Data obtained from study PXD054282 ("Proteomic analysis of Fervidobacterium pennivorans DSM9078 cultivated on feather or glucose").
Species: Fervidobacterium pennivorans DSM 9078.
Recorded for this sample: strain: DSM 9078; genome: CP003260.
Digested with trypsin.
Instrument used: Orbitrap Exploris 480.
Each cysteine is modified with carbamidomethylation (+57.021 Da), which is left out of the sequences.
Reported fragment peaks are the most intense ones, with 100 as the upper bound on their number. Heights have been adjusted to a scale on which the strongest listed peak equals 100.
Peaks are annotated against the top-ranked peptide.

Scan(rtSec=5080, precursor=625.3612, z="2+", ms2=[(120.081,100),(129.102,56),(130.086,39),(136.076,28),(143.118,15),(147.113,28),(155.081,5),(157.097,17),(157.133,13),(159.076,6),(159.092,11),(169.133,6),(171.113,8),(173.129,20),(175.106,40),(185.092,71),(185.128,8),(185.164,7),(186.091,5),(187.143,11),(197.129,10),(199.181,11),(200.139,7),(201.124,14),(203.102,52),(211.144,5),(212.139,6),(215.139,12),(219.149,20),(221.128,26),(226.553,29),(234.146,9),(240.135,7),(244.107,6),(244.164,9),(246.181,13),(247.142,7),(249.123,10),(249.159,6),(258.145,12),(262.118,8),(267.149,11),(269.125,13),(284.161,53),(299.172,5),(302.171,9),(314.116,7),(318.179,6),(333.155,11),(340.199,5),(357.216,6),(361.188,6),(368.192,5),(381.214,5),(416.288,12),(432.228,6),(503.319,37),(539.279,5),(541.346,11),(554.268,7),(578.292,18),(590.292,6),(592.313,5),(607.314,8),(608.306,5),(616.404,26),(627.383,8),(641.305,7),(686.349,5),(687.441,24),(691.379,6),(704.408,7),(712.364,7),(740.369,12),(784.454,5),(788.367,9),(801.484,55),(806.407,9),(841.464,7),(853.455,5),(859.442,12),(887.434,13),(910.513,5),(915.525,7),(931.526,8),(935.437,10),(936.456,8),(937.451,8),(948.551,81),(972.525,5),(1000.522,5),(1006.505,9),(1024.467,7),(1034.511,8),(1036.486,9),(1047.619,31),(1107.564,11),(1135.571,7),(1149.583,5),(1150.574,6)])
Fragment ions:
y1	147.11
y2	246.18
y4	416.29
y5	503.32
y6	616.40
y7	687.44
y8	801.48
y9	948.55
y10	1047.62
b2	203.10
b3	302.17
y1-H2O	129.10
y1-NH3	130.09
y8-NH3	784.45
y9-NH3	931.53
b2-H2O	185.09
b3-H2O	284.16
a2	175.11
GL-CO internal	143.12
AI-CO internal	157.13
GL internal	171.11
TV-CO internal	173.13
AI internal	185.13
TV internal	201.12
VF-CO internal	219.15
ISG-H2O internal	240.14
VF internal	247.14
ISG internal	258.15
FN internal	262.12
NAI internal	299.17
FNA internal	333.16
SGLV internal	357.22
VFN internal	361.19
VFNA internal	432.23
imm(F)	120.08
Putative peptide: TTVFNAISGLVK (high)
Calculated monoisotopic mass: 1248.7078 Da
Protein: ABC-type branched-chain amino acid transport systems, ATPase component (Ferpe_0632, H9UB68)
Protein positions: 41-52
Neutral mass: 1248.708 Da